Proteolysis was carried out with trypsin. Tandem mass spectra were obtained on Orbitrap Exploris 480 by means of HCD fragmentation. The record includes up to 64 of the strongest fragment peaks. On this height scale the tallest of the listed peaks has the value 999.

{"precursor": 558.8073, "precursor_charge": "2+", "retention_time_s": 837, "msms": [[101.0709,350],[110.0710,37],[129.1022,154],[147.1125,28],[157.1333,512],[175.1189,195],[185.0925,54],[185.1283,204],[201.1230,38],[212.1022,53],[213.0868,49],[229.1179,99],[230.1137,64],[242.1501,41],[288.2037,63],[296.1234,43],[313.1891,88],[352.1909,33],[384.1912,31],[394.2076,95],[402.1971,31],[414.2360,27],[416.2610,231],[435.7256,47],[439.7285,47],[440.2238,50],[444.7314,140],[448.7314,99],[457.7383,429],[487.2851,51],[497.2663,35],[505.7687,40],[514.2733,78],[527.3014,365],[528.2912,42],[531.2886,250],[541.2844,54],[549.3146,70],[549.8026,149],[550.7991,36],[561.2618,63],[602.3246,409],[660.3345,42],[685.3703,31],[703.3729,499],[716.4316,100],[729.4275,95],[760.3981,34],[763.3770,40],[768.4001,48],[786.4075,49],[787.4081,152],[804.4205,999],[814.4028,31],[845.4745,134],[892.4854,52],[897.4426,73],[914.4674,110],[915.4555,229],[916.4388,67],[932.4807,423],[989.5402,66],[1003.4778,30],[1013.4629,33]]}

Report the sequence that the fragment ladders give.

The 2+ precursor ion, m/z 558.8073, has neutral mass 1115.600 Da.

For the y series, read from the C-terminus and start from water plus a proton (19.018):
y1 175.1189: +156.1011 = R
y2 288.2037: +113.0848 = L/I
y3 416.2610: +128.0573 = Q
y4 531.2886: +115.0276 = D
y5 602.3246: +71.0360 = A
y6 703.3729: +101.0483 = T
y7 804.4205: +101.0476 = T
y8 932.4807: +128.0602 = Q
Step from the final y ion to the whole peptide (MH+): 184.13 = a gap that could be A + L/I

From the N-terminus, the b series, with one proton (1.007) as its origin:
b2 185.1283: +184.1210 = a gap that could be A + L/I
b3 313.1891: +128.0608 = Q
b4 414.2360: +101.0469 = T

Partial sequence: [184.1210 Da]QTTADQLR. I and L are not distinguished.

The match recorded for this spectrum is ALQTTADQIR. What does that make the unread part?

Gap 184.1210 -> AL (184.121)
Its calculated mass is 1115.593 Da, and the precursor gives 1115.600.

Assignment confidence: secure, 99%
Assignments: [(101.0709, "imm. Q"), (157.1333, "a2"), (175.1189, "y1"), (185.1283, "b2"), (212.1022, "internal QT-H2O"), (230.1137, "internal QT"), (242.1501, "internal LQ"), (288.2037, "y2"), (313.1891, "b3"), (352.1909, "y6 2+"), (402.1971, "internal QTTA"), (414.2360, "b4"), (416.2610, "y3"), (457.7383, "y8-H2O 2+"), (531.2886, "y4"), (549.8026, "p-H2O 2+"), (602.3246, "y5"), (703.3729, "y6"), (786.4075, "y7-H2O"), (804.4205, "y7"), (914.4674, "y8-H2O"), (915.4555, "y8-NH3"), (932.4807, "y8")]